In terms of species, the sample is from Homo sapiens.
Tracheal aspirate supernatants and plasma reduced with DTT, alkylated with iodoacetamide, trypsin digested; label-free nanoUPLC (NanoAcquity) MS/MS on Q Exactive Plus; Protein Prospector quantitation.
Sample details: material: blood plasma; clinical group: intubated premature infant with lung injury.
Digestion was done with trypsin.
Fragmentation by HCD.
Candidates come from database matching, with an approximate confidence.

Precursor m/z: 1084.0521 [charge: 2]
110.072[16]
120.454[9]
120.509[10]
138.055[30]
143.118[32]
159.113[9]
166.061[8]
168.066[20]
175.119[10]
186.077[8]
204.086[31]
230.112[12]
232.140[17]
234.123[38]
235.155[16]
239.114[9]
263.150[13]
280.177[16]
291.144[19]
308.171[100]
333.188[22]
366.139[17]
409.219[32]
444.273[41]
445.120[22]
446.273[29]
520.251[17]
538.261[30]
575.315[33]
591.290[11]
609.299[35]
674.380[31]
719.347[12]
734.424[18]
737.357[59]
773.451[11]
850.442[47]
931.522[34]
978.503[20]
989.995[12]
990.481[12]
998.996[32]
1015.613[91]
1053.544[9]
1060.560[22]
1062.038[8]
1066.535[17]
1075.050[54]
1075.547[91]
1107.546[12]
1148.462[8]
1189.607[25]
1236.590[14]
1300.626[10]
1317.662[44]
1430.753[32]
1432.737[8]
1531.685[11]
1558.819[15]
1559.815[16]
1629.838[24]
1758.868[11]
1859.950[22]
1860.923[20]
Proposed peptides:
- (cam)-LHTEAQIQEEGTVVELTGR	medium, 80%
- LH(cam)TEAQIQEEGTVVELTGR	very low, 5%
Localization is not certain.
Protein: Alpha-2-macroglobulin (A2M, P01023)
Taxon: Homo sapiens
Observed mass: 2166.090 Da
Peak labels (first sequence):
308.171,b2+
1075.547,p-NH3++
737.357,b6+
1075.050,p-H2O++
850.442,b7+
1317.662,y12+
609.299,b5+
931.522,y9+
575.315,y5+
409.219,b3+
1430.753,y13+
998.996,y18++
143.118,a1+
674.380,y6+
538.261,b4+
446.273,y4+
1189.607,y11+
1629.838,y15+
333.188,y3+
1060.560,y10+
1859.950,y17+
978.503,b8+
232.140,y2+
520.251,b4-H2O+
1559.815,y14+ isotope
110.072,imm(H)
280.177,a2+
1558.819,y14+
1236.590,b10+
719.347,b6-H2O+
1107.546,b9+
990.481,y18-NH3++
989.995,y18-H2O++
591.290,b5-H2O+
773.451,y7+
1758.868,y16+
175.119,y1+
1300.626,y12-NH3+
239.114,int HT